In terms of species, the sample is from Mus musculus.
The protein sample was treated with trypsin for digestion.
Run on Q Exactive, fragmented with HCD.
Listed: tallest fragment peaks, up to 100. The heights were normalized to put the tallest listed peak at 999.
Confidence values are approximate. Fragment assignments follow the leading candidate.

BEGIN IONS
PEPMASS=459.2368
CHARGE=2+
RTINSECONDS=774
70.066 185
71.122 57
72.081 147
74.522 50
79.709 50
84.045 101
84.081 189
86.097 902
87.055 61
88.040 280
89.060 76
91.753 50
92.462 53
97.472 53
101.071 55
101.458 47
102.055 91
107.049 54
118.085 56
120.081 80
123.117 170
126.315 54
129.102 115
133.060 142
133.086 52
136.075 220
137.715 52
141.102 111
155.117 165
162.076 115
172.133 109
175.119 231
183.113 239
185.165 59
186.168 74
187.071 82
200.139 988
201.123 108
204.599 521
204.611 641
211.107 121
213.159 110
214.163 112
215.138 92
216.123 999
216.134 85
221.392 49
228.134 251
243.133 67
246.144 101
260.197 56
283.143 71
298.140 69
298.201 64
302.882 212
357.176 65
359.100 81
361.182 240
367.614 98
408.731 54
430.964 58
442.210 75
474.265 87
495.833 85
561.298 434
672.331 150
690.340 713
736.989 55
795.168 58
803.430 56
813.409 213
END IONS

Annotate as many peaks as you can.
175.119 → y1 +R
361.182 → y3 +GE
474.265 → y4 +L
561.298 → y5 +S
690.340 → y6 +E
803.430 → y7 +L
228.134 → b2 +NL
357.176 → b3 +E
672.331 → y6-H2O
211.107 → b2-NH3
87.055 → a1
200.139 → a2
84.045 → imm. E-H2O
86.097 → imm. L/I
102.055 → imm. E

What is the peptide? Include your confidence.
NLESLGER (confident)

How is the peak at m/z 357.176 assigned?
The peak at m/z 357.176 belongs to b3, i.e. the first 3 residues (NLE), charge 1+.

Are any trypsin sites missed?
No, none.

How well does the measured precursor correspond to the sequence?
Referenced to the computed m/z of 459.2380, the error is -2.6 ppm.